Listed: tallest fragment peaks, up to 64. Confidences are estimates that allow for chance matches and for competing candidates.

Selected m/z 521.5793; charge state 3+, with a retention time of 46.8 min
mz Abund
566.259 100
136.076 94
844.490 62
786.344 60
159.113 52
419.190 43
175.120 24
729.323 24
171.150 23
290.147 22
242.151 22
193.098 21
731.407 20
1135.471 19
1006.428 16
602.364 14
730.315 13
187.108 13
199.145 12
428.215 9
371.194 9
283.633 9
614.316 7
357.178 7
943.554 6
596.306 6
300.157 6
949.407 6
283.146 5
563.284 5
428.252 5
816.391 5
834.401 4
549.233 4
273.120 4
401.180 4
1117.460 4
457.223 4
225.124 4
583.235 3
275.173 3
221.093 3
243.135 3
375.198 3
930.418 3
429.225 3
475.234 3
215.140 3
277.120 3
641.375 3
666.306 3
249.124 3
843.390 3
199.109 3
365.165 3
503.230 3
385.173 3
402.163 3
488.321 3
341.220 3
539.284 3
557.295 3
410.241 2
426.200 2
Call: SVAK(ac)EGYGYFEDR 98%
Chemical formula: C70H99N17O24; Precursor error: +7.1 ppm; Bond coverage: 10 of 12; Source protein: Glutamine synthetase (GLN1, P32288); Taxon: Saccharomyces cerevisiae; Order taken from the database: S1-V2, A3-K4
Fragment assignments:
136.076: imm Y
159.113: a(2)
175.120: y(1)
187.108: b(2)
193.098: GY-CO internal
221.093: GY internal
242.151: AK(ac) internal
249.124: FE-CO internal
273.120: y(2)-NH3
277.120: FE internal
283.633: y(4)++
290.147: y(2)
300.157: K(ac)E internal
341.220: VAK(ac) internal
357.178: K(ac)EG internal
365.165: y(5)++
371.194: AK(ac)E internal
401.180: y(3)-H2O
402.163: y(3)-NH3
410.241: b(4)-H2O
419.190: y(3)
428.215: AK(ac)EG internal
428.252: b(4)
539.284: b(5)-H2O
549.233: y(4)-NH3
557.295: b(5)
566.259: y(4)
596.306: b(6)-H2O
614.316: b(6)
729.323: y(5)
786.344: y(6)
816.391: b(8)-H2O
834.401: b(8)
949.407: y(7)
1006.428: y(8)
1117.460: y(9)-H2O
1135.471: y(9)
Likely interfering peptide: VVLENSIIR, 2+, precursor 521.82. Ions: b(2) 199.145, y(4) 488.321, y(5) 602.364, y(6) 731.407, y(7) 844.490, y(8) 943.554

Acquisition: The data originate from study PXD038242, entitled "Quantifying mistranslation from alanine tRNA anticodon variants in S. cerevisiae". Species sampled: Saccharomyces cerevisiae. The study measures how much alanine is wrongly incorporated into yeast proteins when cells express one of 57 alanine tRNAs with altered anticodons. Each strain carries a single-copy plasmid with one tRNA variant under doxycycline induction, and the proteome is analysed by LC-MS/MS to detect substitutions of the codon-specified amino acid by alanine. The sample: material: cells; medium: medium lacking leucine and uracil. Proteins were subjected to digestion with trypsin. Tandem mass spectra were obtained on Orbitrap Eclipse by means of HCD fragmentation.